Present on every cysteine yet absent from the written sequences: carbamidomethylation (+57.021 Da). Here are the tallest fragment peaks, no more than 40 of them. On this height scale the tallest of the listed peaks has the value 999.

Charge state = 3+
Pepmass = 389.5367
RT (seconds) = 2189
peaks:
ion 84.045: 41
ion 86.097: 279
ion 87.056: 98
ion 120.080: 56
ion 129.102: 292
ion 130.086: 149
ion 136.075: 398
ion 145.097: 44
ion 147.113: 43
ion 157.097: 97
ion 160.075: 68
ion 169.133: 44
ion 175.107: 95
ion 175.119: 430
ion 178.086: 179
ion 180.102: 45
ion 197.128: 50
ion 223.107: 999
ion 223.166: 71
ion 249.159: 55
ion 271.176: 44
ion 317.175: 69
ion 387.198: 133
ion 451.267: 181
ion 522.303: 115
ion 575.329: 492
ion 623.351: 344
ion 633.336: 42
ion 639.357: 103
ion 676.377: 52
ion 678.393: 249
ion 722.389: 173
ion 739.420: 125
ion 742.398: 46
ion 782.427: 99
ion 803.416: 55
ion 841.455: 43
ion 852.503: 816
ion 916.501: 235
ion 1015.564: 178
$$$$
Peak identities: y1 = 175.119; y3 = 387.198; y6 = 803.416; y7 = 916.501; y5-NH3 = 639.357; y6-CH4SO = 739.420; y7-CH4SO = 852.503; y8-CH4SO = 1015.564; a2 = 223.107; L/I immonium = 86.097; Y immonium = 136.075
Peptide: SYLM[+15.9949]LRPDR
Est. probability: 99%
Formula: C50H83N15O15S | Precursor error: -2.7 ppm | Protein match: Aconitate hydratase, mitochondrial (A0A3Q0KGR3) | Protein positions: 80-88 | Organism: Schistosoma mansoni | Order not shown by the fragments: S1-Y2, M4-R6, P7-D8

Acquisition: In terms of species, the sample is from Schistosoma mansoni. Sample details: material: esophageal fragment of adult worm; time: adult, 45 days after mouse infection. The digesting enzyme was trypsin. Acquisition was done on Q Exactive HF.